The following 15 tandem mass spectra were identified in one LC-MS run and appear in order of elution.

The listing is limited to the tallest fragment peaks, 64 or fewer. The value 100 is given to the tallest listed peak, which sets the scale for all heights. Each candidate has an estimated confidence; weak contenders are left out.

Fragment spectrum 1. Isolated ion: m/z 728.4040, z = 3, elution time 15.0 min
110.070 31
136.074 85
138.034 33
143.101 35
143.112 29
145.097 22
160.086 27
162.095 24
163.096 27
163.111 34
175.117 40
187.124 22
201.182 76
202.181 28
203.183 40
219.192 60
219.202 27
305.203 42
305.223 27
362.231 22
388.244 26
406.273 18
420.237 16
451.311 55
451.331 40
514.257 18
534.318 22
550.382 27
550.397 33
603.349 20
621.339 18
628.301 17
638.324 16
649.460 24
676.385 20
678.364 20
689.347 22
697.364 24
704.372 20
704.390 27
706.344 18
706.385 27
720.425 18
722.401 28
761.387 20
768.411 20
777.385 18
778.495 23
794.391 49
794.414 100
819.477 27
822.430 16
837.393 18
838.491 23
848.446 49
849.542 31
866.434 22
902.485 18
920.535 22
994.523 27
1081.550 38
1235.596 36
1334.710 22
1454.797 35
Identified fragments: 451.311 is y1+ | 550.382 is y2+ | 649.460 is y3+ | 778.495 is y4+ | 849.542 is y5+ | 534.318 is b2+ | 1235.596 is b10+ | 1334.710 is b11+ | 689.347 is b4-NH3+ | 902.485 is b6-H2O+ | 722.401 is precursor-H2O+++
Putative peptide: (itraq8)-TQGDLTGSGNVAEVVK(itraq8)
Confidence in the match: 90%
Error: -7.0 ppm; Cleavages seen: 7 of 15; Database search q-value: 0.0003

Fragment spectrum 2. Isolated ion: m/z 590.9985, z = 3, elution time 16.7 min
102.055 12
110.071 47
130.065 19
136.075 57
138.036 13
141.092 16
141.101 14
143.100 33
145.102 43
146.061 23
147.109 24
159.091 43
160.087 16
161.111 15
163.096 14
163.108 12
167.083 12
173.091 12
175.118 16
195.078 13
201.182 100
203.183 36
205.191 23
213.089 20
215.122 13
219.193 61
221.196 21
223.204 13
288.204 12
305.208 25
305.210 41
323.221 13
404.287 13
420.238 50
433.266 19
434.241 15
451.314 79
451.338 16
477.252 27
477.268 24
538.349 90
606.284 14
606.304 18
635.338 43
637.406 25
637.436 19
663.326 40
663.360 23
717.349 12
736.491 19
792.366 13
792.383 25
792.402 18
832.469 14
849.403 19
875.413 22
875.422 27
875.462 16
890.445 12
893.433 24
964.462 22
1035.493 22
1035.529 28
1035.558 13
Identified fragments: 451.314 is y1+ | 538.349 is y2+ | 637.406 is y3+ | 736.491 is y4+ | 420.238 is b1+ | 477.268 is b2+ | 792.383 is b4+ | 893.433 is b5+ | 964.462 is b6+ | 1035.493 is b7+ | 875.422 is b5-H2O+ | 635.338 is a3+ | 102.055 is imm E | 159.091 is imm W | 305.210 is tag ion
Putative peptide: (itraq8)-DGWETAAVVSK(itraq8)
Confidence in the match: 99%
Error: -2.1 ppm; Cleavages seen: 9 of 10; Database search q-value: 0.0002

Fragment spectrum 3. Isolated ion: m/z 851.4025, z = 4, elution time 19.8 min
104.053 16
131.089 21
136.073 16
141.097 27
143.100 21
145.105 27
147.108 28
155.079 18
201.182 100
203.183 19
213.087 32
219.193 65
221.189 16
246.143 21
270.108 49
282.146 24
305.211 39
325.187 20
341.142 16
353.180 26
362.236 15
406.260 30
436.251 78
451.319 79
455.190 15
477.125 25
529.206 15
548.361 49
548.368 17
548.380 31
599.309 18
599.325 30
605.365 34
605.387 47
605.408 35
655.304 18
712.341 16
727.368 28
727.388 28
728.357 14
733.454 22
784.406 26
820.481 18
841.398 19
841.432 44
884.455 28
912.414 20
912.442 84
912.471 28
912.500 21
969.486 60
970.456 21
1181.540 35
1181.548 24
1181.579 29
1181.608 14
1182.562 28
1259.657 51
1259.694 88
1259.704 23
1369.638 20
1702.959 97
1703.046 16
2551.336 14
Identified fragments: 451.319 is y1+ | 548.368 is y2+ | 605.387 is y3+ | 733.454 is y5+ | 820.481 is y6+ | 1259.694 is y11+ | 436.251 is b1+ | 599.309 is b2+ | 727.368 is b3+ | 784.406 is b4+ | 841.432 is b5+ | 912.442 is b6+ | 969.486 is b7+ | 1181.548 is b9+ | 1369.638 is b11+ | 884.455 is a6+ | 270.108 is int. GPD | 282.146 is int. PPS | 341.142 is int. AGPD | 353.180 is int. PPSA | 477.125 is int. MDDD | 529.206 is int. PDMGAG | 104.053 is imm M | 136.073 is imm Y | 305.211 is tag ion
Putative peptide: (itraq8)-MYQGGAGPDMGAGAMDDDVPPSASSGAGPK(itraq8)
Confidence in the match: 99%
Error: +0.6 ppm; Cleavages seen: 15 of 29; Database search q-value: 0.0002

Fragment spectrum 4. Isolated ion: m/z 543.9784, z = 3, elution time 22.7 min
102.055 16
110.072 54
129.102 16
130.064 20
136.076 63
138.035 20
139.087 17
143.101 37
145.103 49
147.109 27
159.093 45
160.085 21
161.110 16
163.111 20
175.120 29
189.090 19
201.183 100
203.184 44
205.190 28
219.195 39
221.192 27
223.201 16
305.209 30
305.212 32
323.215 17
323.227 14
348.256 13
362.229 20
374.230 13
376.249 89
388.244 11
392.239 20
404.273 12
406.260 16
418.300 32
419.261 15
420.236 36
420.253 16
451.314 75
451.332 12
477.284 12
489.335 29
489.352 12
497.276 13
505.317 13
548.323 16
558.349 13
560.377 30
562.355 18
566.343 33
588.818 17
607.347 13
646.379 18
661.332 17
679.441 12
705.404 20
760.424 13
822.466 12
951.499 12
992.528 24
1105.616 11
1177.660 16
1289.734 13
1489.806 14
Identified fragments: 451.314 is y1+ | 566.343 is y2+ | 679.441 is y3+ | 376.249 is b1+ | 489.335 is b2+ | 560.377 is b3+ | 822.466 is b5+ | 951.499 is b6+ | 348.256 is a1+ | 102.055 is imm E | 305.212 is tag ion
Putative peptide: (itraq8)-AIAFDEIDK(itraq8)
Confidence in the match: 99%
Error: -6.2 ppm; Cleavages seen: 7 of 8; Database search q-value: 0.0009

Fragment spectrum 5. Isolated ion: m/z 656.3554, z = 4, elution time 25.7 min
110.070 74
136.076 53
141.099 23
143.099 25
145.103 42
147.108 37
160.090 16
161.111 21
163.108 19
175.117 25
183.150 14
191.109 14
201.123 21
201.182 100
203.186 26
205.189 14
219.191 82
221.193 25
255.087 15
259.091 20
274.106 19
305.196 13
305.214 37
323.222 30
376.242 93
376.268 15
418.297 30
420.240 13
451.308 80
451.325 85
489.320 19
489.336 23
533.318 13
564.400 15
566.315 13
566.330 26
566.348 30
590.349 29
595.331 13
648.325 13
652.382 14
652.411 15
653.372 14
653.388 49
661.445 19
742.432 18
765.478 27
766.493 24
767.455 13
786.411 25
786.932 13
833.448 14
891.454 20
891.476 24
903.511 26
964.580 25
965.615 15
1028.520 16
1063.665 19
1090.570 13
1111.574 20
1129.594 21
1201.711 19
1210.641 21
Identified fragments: 451.325 is y1+ | 566.348 is y2+ | 590.349 is b3+ | 891.476 is b6+ | 1028.520 is b7+ | 1129.594 is b8+ | 786.411 is b12++ | 1111.574 is b8-H2O+ | 1210.641 is b9-H2O+ | 110.070 is imm H | 305.214 is tag ion
Putative peptide: (itraq8)-AVDVSDHTVTLEVTGDLDK(itraq8)
Confidence in the match: 90%
Error: -3.2 ppm; Cleavages seen: 7 of 18; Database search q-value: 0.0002

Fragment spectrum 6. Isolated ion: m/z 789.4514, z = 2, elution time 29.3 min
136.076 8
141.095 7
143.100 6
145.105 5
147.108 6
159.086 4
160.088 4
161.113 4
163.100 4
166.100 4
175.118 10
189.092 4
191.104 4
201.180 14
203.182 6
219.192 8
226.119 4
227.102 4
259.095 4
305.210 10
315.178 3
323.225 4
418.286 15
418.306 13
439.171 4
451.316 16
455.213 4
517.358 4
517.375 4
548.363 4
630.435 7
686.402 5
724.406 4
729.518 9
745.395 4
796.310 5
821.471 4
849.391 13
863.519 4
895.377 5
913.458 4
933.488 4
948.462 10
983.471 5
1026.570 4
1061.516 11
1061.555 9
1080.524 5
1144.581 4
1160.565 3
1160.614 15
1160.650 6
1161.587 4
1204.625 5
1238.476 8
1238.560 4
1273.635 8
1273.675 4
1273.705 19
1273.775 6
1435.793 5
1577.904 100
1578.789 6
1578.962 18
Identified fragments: 175.118 is y1+ | 849.391 is y7+ | 948.462 is y8+ | 1061.555 is y9+ | 1160.614 is y10+ | 418.306 is b1+ | 517.358 is b2+ | 729.518 is b4+ | 1577.904 is precursor+
Putative peptide: (itraq8)-LVLVGSSEWQR
Confidence in the match: 90%
Error: +0.2 ppm; Cleavages seen: 5 of 10; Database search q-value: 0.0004

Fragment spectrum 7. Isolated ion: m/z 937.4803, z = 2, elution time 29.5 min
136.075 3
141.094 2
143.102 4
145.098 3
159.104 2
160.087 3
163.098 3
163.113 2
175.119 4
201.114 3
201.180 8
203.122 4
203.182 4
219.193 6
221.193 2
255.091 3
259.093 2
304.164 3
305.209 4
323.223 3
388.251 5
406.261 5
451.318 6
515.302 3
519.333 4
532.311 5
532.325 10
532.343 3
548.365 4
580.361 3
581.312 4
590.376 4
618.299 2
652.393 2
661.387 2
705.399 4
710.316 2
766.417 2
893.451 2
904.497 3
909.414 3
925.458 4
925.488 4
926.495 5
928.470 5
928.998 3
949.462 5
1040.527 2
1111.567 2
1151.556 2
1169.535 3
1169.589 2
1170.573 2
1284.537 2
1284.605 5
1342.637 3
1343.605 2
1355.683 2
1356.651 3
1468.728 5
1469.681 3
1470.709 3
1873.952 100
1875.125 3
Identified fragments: 175.119 is y1+ | 532.325 is y4+ | 925.488 is y7+ | 1169.535 is y9+ | 406.261 is b1+ | 590.376 is b3+ | 705.399 is b4+ | 949.462 is b6+ | 1342.637 is b9+ | 515.302 is y4-NH3+ | 1151.556 is y9-H2O+ | 928.470 is precursor-H2O++ | 1873.952 is precursor+ | 136.075 is imm Y
Putative peptide: (itraq8)-TLADEDTYEPFLR
Confidence in the match: 99%
Error: +2.6 ppm; Cleavages seen: 6 of 12; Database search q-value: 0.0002

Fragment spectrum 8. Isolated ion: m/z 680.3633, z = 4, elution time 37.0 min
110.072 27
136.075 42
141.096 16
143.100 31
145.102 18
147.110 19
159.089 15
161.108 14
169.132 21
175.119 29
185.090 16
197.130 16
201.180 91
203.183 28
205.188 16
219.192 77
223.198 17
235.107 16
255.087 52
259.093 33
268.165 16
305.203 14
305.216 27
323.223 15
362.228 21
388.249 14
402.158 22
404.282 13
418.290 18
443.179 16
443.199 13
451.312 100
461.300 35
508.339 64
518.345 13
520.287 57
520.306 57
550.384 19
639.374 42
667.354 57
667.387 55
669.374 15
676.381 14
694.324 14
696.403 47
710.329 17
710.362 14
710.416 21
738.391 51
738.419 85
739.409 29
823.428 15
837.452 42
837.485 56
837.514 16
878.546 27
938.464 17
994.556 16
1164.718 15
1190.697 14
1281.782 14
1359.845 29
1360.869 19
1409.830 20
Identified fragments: 451.312 is y1+ | 508.339 is y2+ | 639.374 is y3+ | 696.403 is y4+ | 520.306 is b2+ | 738.419 is b4+ | 837.485 is b5+ | 710.416 is a4+ | 268.165 is int. AVP | 305.216 is tag ion
Putative peptide: (itraq8)-TNFAVPSGSNPVAIDFTGMGK(itraq8)
Confidence in the match: 90%
Error: -2.5 ppm; Cleavages seen: 7 of 20; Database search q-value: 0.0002

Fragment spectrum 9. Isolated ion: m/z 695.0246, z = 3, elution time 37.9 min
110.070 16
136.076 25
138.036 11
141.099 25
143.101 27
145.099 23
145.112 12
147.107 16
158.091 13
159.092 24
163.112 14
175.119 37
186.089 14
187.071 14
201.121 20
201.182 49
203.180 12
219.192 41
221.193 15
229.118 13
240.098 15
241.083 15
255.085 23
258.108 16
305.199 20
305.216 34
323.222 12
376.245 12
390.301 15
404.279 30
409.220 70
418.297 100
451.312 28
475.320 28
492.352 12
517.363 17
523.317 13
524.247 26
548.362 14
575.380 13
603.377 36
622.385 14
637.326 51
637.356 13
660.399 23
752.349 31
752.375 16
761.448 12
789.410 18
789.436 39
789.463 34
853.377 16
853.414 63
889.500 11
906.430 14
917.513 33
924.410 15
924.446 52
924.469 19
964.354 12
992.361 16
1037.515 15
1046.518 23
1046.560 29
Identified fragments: 175.119 is y1+ | 409.220 is y3+ | 524.247 is y4+ | 637.326 is y5+ | 752.349 is y6+ | 853.414 is y7+ | 924.446 is y8+ | 1037.515 is y9+ | 418.297 is b1+ | 475.320 is b2+ | 603.377 is b3+ | 660.399 is b4+ | 789.436 is b5+ | 917.513 is b6+ | 1046.560 is b7+ | 158.091 is y1-NH3+ | 906.430 is y8-H2O+ | 390.301 is a1+ | 575.380 is a3+ | 761.448 is a5+ | 889.500 is a6+ | 186.089 is int. GQ | 187.071 is int. GE | 229.118 is int. DL | 240.098 is int. EQ-H2O | 258.108 is int. EQ
Putative peptide: (itraq8)-LGQGEQELATDLDFSR
Confidence in the match: 99%
Error: -0.8 ppm; Cleavages seen: 14 of 15; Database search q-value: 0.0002

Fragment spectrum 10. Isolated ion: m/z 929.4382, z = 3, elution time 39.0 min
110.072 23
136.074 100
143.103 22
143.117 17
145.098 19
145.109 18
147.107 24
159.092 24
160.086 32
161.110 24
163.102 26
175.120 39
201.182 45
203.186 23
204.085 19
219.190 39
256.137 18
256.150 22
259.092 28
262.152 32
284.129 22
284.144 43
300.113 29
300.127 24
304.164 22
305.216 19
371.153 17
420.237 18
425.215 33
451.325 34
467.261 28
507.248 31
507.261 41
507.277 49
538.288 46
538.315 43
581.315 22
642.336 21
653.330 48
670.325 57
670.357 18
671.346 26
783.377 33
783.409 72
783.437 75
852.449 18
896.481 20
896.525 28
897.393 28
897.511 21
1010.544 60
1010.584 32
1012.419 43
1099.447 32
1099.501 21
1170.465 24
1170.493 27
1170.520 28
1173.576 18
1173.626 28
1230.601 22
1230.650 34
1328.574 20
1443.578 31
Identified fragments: 175.120 is y1+ | 262.152 is y2+ | 425.215 is y3+ | 538.288 is y4+ | 653.330 is y5+ | 897.393 is y7+ | 1012.419 is y8+ | 1099.447 is y9+ | 1170.493 is y10+ | 1328.574 is y12+ | 1443.578 is y13+ | 507.277 is b2+ | 670.325 is b3+ | 783.409 is b4+ | 1010.544 is b7+ | 1173.626 is b8+ | 1230.650 is b9+ | 642.336 is a3+ | 136.074 is imm Y
Putative peptide: (itraq8)-SDYLLGGYGIDSAASDEDDLYSR
Confidence in the match: 99%
Error: +2.0 ppm; Cleavages seen: 17 of 22; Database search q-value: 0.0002

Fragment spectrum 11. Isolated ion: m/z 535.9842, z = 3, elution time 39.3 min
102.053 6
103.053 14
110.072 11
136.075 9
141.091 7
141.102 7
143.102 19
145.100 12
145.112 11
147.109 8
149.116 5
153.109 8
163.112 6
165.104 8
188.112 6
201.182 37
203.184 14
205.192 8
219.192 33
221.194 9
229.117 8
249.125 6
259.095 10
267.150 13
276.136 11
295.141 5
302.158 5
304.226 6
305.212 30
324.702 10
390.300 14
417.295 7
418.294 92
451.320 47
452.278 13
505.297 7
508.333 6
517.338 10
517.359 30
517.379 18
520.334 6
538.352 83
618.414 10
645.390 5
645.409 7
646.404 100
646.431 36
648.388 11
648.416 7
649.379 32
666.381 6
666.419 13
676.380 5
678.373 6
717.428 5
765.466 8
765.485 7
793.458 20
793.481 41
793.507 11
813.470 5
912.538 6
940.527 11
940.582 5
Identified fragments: 451.320 is y1+ | 538.352 is y2+ | 666.419 is y3+ | 813.470 is y4+ | 418.294 is b1+ | 517.359 is b2+ | 646.404 is b3+ | 793.481 is b4+ | 940.527 is b5+ | 520.334 is y2-H2O+ | 648.388 is y3-H2O+ | 649.379 is y3-NH3+ | 324.702 is y3-H2O++ | 390.300 is a1+ | 618.414 is a3+ | 912.538 is a5+ | 229.117 is int. VE | 267.150 is int. FF-CO | 295.141 is int. FF | 305.212 is tag ion
Putative peptide: (itraq8)-IVEFFQSK(itraq8)
Confidence in the match: 99%
Error: -5.0 ppm; Cleavages seen: 7 of 7; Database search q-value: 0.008

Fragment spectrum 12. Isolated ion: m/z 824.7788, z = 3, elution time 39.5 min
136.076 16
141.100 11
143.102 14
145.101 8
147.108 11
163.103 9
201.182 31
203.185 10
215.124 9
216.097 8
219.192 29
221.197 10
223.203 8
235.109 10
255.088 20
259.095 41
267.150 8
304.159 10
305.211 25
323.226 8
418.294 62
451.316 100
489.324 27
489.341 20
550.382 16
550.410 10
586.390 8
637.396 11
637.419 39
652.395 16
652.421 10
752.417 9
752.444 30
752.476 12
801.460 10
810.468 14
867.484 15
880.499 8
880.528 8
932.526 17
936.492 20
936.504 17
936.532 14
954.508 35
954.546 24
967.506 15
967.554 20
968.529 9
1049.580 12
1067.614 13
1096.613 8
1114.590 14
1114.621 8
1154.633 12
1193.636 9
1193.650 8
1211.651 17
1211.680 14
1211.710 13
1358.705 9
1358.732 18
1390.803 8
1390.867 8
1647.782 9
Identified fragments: 451.316 is y1+ | 550.382 is y2+ | 637.419 is y3+ | 752.444 is y4+ | 880.499 is y5+ | 967.554 is y6+ | 1114.590 is y7+ | 418.294 is b1+ | 489.341 is b2+ | 652.395 is b3+ | 810.468 is b5+ | 867.484 is b6+ | 954.508 is b7+ | 1067.614 is b8+ | 1154.633 is b9+ | 1211.651 is b10+ | 1358.732 is b11+ | 1096.613 is y7-H2O+ | 936.504 is b7-H2O+ | 1049.580 is b8-H2O+ | 1193.650 is b10-H2O+ | 216.097 is int. SQ | 136.076 is imm Y | 305.211 is tag ion
Putative peptide: (itraq8)-IAYGTGSISGFFSQDSVK(itraq8)
Confidence in the match: 99%
Error: -0.5 ppm; Cleavages seen: 16 of 17; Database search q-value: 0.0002

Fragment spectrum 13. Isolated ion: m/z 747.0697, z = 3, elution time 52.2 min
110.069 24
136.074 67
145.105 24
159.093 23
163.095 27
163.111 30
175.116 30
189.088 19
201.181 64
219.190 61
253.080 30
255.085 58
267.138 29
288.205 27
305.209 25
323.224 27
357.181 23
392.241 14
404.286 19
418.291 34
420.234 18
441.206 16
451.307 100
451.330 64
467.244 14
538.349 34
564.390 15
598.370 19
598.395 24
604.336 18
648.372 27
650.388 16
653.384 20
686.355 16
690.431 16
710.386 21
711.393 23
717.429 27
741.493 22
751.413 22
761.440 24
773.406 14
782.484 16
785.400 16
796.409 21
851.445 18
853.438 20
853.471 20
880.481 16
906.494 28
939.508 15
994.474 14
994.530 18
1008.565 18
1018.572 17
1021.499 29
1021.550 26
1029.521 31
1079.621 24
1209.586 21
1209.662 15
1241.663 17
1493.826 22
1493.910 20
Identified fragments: 538.349 is y2+ | 653.384 is y3+ | 710.386 is y4+ | 1029.521 is y7+ | 418.291 is b1+ | 420.234 is y5-H2O++ | 650.388 is b3-H2O+ | 1008.565 is b7-H2O+ | 1079.621 is b8-H2O+ | 136.074 is imm Y | 305.209 is tag ion
Putative peptide: (itraq8)-LYSIASSALGDFGDSK(itraq8)
Confidence in the match: 90%
Error: -5.4 ppm; Cleavages seen: 5 of 15; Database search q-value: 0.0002

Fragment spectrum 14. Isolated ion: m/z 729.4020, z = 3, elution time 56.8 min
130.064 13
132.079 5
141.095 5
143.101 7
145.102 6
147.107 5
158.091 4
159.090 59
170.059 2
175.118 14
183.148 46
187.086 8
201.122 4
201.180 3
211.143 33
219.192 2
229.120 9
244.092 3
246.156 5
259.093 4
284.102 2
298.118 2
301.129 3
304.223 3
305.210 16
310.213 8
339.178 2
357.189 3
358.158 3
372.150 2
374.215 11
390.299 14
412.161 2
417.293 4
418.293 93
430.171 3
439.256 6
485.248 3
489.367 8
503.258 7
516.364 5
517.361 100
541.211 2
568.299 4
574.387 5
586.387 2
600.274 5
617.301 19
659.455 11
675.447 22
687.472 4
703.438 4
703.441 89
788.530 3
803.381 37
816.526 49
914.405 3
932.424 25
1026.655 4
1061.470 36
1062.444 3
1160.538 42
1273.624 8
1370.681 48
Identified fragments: 175.118 is y1+ | 246.156 is y2+ | 374.215 is y3+ | 503.258 is y4+ | 617.301 is y5+ | 803.381 is y6+ | 932.424 is y7+ | 1061.470 is y8+ | 1160.538 is y9+ | 1273.624 is y10+ | 1370.681 is y11+ | 418.293 is b1+ | 517.361 is b2+ | 703.441 is b3+ | 816.526 is b4+ | 1026.655 is b6+ | 158.091 is y1-NH3+ | 357.189 is y3-NH3+ | 485.248 is y4-H2O+ | 600.274 is y5-NH3+ | 914.405 is y7-H2O+ | 390.299 is a1+ | 489.367 is a2+ | 675.447 is a3+ | 788.530 is a4+ | 183.148 is int. IP-CO | 201.122 is int. VE-CO | 211.143 is int. IP | 229.120 is int. VE | 244.092 is int. NE | 259.093 is int. EE | 301.129 is int. WN | 310.213 is int. PIV | 358.158 is int. VEE | 372.150 is int. NEQ | 412.161 is int. EWN-H2O | 430.171 is int. EWN | 439.256 is int. PIVE | 568.299 is int. PIVEE | 159.090 is imm W
Putative peptide: (itraq8)-IVWIPIVEEWNEQAR
Confidence in the match: 99%
Error: +0.1 ppm; Cleavages seen: 14 of 14; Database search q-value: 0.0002

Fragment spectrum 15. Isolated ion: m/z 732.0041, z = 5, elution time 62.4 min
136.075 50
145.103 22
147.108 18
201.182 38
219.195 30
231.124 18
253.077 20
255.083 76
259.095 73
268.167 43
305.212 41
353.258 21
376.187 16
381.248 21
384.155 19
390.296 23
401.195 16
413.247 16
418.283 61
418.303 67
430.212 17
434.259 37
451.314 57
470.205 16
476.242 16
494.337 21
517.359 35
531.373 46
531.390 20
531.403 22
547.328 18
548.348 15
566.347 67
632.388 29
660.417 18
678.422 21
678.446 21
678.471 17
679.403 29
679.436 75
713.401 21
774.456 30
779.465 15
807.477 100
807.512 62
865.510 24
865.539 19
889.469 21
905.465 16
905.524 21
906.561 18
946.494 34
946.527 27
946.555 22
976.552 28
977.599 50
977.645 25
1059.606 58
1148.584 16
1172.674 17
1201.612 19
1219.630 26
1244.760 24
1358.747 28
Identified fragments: 451.314 is y1+ | 566.347 is y2+ | 679.436 is y3+ | 865.539 is y5+ | 418.303 is b1+ | 531.373 is b2+ | 678.446 is b3+ | 807.477 is b4+ | 906.561 is b5+ | 977.599 is b6+ | 1244.760 is b9+ | 976.552 is y6-NH3+ | 390.296 is a1+ | 268.167 is int. VAP | 376.187 is int. FEV | 381.248 is int. VAPL | 494.337 is int. PLGLL | 136.075 is imm Y | 305.212 is tag ion
Putative peptide: (itraq8)-LLFEVAPLGLLIENAGGYSTDGQQSVLDK(itraq8)
Confidence in the match: 90%
Error: -3.5 ppm; Cleavages seen: 11 of 28; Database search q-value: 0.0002

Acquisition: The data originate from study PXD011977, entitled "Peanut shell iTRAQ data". The sample analysed here came from Arachis hypogaea. Recorded for this sample: run type: fraction series; material: shell; extract: high-pH reversed-phase peptide fraction; itraq channels: mixed treatment conditions. Digested with trypsin. Which instrument? TripleTOF 5600.